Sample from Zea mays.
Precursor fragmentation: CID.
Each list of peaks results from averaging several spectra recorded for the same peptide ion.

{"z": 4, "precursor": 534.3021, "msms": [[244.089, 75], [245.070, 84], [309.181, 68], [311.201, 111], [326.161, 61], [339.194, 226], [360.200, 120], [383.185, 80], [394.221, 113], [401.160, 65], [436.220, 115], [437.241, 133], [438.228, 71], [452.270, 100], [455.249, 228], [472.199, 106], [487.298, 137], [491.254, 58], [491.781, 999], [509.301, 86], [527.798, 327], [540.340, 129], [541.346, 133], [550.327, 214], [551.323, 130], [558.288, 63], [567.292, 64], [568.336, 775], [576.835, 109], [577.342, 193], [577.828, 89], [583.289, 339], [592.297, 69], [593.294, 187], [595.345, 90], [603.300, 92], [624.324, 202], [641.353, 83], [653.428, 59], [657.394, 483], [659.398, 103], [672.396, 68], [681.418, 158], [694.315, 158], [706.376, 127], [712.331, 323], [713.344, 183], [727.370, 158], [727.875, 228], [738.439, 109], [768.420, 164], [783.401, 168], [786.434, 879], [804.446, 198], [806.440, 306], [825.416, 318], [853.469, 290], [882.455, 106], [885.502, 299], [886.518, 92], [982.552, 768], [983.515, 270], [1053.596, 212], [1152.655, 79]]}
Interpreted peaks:
487.298	y4
657.394	y6
786.434	y7
885.502	y8
982.552	y9
491.781	y9(2+)
1053.596	y10
576.835	y11(2+)
641.353	y12(2+)
727.370	y14(2+)
455.249	b5
568.336	b6
681.418	b7
738.439	b8
853.469	b9
768.420	y7-18
309.181	b3-18
437.241	b5-18
438.228	b5-17
550.327	b6-18
551.323	b6-17
540.340	a6
653.428	a7
245.070	int DE
326.161	int PVE
339.194	int PAGL
383.185	int PVEG
401.160	int GDEV
509.301	int PAGLLG
727.875	y14(2+) M+1
886.518	y8 M+1
Peptide: KTPAGLLGDEVAPVEGLKPSR (prob. 0.99)
PTMs: none | Molecular formula: C94H160N26O30 | Calculated monoisotopic mass: 2133.1794 Da | Explained intensity: 60% | Bond coverage: 12 of 20 | Order not fixed by the main ion series: K1-G5, G16-L17, K18-R21